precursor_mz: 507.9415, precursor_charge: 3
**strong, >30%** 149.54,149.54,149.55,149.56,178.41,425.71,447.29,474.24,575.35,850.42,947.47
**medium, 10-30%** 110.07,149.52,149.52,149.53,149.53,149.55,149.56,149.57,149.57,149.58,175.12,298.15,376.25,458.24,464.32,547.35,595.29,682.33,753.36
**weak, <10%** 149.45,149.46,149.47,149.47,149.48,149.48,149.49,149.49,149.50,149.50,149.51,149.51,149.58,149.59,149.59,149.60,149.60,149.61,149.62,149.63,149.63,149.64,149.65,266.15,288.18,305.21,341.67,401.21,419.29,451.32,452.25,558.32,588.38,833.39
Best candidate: [TMTpro]-AAQPPASHGPER, probability 99%
Modified residues: a TMTpro tag on the N-terminus | Elemental formula: C59[13C]7H105N19[15N]2O20 | Mass error: +0.4 ppm | Intensity explained: 48% | Cleavages seen: 10 of 11 | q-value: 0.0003 | From protein: BAG family molecular chaperone regulator 3 (BAG3, O95817) | Protein positions: 159-170 | Species: Homo sapiens | Observed mass: 1520.803 Da
Fragment ions: {"575.35": "b3", "850.42": "y8", "447.29": "b2", "947.47": "y9", "474.24": "y9++", "425.71": "y8++", "753.36": "y7", "458.24": "y4", "376.25": "b1", "682.33": "y6", "595.29": "y5", "547.35": "a3", "298.15": "y5++", "110.07": "imm H", "175.12": "y1", "558.32": "b3-NH3", "266.15": "int. PPA", "401.21": "y3", "341.67": "y6++", "305.21": "cleaved tag", "419.29": "a2", "833.39": "y8-NH3"}

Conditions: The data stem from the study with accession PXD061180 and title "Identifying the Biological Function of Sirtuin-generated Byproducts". Derived from Homo sapiens. The sample: strain: HCT116; material: cell lysate; extract: soluble fraction after 48-58 °C heat gradient; multiplexed treatments: water control, O-acetyl-ADP-ribose, ADP-ribose, nicotinamide, NAD, AMP (1 mM each). Proteins were cut into peptides with trypsin. The mass spectrometer used was Orbitrap Fusion Lumos, with HCD as the fragmentation method.